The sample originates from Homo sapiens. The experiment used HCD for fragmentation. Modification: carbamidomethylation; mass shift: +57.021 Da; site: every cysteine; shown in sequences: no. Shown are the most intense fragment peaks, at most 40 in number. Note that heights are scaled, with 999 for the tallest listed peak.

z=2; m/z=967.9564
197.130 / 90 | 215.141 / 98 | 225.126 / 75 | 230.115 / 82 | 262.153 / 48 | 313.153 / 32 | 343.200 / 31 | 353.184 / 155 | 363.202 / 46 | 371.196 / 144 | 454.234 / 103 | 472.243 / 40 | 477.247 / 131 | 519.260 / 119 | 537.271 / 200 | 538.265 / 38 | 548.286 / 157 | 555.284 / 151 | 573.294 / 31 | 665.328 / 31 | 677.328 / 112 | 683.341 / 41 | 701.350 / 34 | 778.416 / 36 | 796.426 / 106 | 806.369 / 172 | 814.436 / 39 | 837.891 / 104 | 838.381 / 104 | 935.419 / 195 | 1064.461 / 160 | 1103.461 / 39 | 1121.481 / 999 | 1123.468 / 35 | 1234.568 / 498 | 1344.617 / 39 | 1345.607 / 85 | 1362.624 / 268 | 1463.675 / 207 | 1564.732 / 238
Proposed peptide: EIQTTQLGEEEEANTSR [99%]
Modifications: none | Chemical formula: C77H127N23O35 | Precursor error: +6.1 ppm | Intensity explained: 89% | Backbone bonds with an ion: 13 of 16 | Observed mass: 1933.898 Da | Order taken from the database: E1-Q3, S16-R17
Annotation: y2 at 262.153, y3 at 363.202, y4 at 477.247, y5 at 548.286, y6 at 677.328, y7 at 806.369, y8 at 935.419, y9 at 1064.461, y10 at 1121.481, y11 at 1234.568, y12 at 1362.624, y13 at 1463.675, y14 at 1564.732, b3 at 371.196, b4 at 472.243, b5 at 573.294, b6 at 701.350, b7 at 814.436, y10-H2O at 1103.461, y12-H2O at 1344.617, y12-NH3 at 1345.607, y15-H2O^2+ at 837.891, y15-NH3^2+ at 838.381, b2-H2O at 225.126, b3-H2O at 353.184, b4-H2O at 454.234, b5-H2O at 555.284, b6-H2O at 683.341, b7-H2O at 796.426, a2 at 215.141, a3 at 343.200, internal-QT at 230.115